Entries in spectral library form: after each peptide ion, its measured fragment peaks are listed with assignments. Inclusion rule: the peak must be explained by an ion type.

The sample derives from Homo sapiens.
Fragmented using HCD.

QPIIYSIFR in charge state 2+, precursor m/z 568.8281
120.081=15 [imm F] 136.076=7 [imm Y] 158.093=4 [y1-NH3] 175.119=19 [y1] 183.150=3 [int PI-CO]
199.181=17 [int II-CO] 201.123=4 [int SI] 208.108=56 [b2-H2O] 209.092=12 [b2-NH3] 211.145=3 [int PI]
226.119=1 [b2] 227.176=3 [int II] 251.103=1 [int YS] 305.162=11 [y2-NH3] 321.193=5 [b3-H2O]
322.185=10 [y2] 339.202=1 [b3] 346.176=5 [int IYS-H2O] 364.188=3 [int IYS] 418.244=1 [y3-NH3]
434.277=3 [b4-H2O] 435.267=13 [y3] 505.281=1 [y4-NH3] 522.304=51 [y4] 559.822=96 [precursor-H2O++]
597.334=1 [b5-H2O] 667.352=5 [y5-H2O] 668.344=4 [y5-NH3] 684.369=4 [b6-H2O] 685.367=100 [y5]
780.442=1 [y6-H2O] 797.452=4 [b7-H2O] 798.451=40 [y6] 911.535=59 [y7] 944.533=1 [b8-H2O]
1008.587=1 [y8] 1009.589=1 [y8 M+1]
Estimated confidence: almost certain

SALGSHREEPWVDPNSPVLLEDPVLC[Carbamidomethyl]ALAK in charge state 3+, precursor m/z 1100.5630
299.134=15 [int PNS] 310.210=8 [int PVL] 402.269=5 [y4] 414.160=6 [int DPNS] 495.257=8 [int PNSPV]
498.233=8 [int PWVD] 532.760=7 [b10++] 562.300=10 [y5] 608.344=4 [int PNSPVL] 625.797=14 [b11++]
667.367=6 [int PVLLED] 675.337=9 [b12++] 675.833=11 [b12++ M+1] 709.372=4 [b7] 732.845=50 [b13++]
769.435=11 [y14++] 838.398=13 [b15++] 871.505=57 [y8] 872.902=11 [b16-H2O++] 881.909=20 [b16++]
918.499=14 [y17++] 930.436=4 [b17++] 939.463=5 [a9] 967.458=42 [b9] 971.460=5 [b18-NH3++]
979.970=17 [b18++] 986.531=27 [y9] 1028.008=4 [b19-NH3++] 1036.513=15 [b19++] 1093.053=7 [b20++]
1115.574=43 [y10] 1157.575=5 [b21++] 1167.110=4 [y21++] 1215.095=9 [b22++] 1228.658=40 [y11]
1250.589=12 [b11] 1321.665=9 [a12] 1341.742=30 [y12] 1349.658=32 [b12] 1440.813=7 [y13]
1464.684=100 [b13] 1537.863=41 [y14] 1624.896=8 [y15] 1675.784=8 [b15] 1744.802=9 [b16-H2O]
1762.814=7 [b16] 1835.988=17 [y17] 1951.025=6 [y18]
Estimated confidence: almost certain